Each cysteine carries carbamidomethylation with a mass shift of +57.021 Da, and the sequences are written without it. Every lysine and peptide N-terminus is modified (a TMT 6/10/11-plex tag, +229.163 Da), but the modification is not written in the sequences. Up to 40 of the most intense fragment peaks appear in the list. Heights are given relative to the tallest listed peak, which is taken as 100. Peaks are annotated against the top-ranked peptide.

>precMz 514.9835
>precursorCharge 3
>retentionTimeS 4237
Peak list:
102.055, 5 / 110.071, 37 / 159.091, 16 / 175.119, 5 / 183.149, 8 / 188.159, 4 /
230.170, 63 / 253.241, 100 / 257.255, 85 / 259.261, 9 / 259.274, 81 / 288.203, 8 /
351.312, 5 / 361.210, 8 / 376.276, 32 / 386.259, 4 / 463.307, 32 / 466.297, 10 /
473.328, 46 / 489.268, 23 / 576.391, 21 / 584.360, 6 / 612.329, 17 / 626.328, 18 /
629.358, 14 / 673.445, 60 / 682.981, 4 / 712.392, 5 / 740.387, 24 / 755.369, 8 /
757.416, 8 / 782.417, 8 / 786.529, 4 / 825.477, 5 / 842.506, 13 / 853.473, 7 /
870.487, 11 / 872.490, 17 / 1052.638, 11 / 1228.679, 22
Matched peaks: 230.170 tag ion | 376.276 y1 | 463.307 y2 | 576.391 y3 | 584.360 y8-H2O²⁺ | 612.329 b3-NH3 | 629.358 b3 | 673.445 y4 | 740.387 b4-NH3 | 757.416 b4 | 786.529 y5 | 853.473 b5-NH3
Possible peptides:
  QRDQIPLSK (confidence 99%)
Theoretical neutral mass: 1541.9295 Da
Precursor error: -0.6 ppm
Bonds covered: 6 of 8
Measured neutral mass: 1541.929 Da
Order not fixed by the main ion series: Q1-D3

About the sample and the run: organism=Mytilus galloprovincialis. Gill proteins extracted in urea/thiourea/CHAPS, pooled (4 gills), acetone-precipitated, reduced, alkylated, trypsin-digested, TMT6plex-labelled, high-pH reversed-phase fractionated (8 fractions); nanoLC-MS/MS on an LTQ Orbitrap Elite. Sample conditions: run type: fraction series; material: gills; mixed conditions: control, solvent control (acetone) and TDCPP 10 µg/L at 7 and 28 days; extract: high pH reversed-phase peptide fraction; fraction: fraction 5. The peptides result from digestion with trypsin. Tandem mass spectra were obtained on LTQ Orbitrap Elite.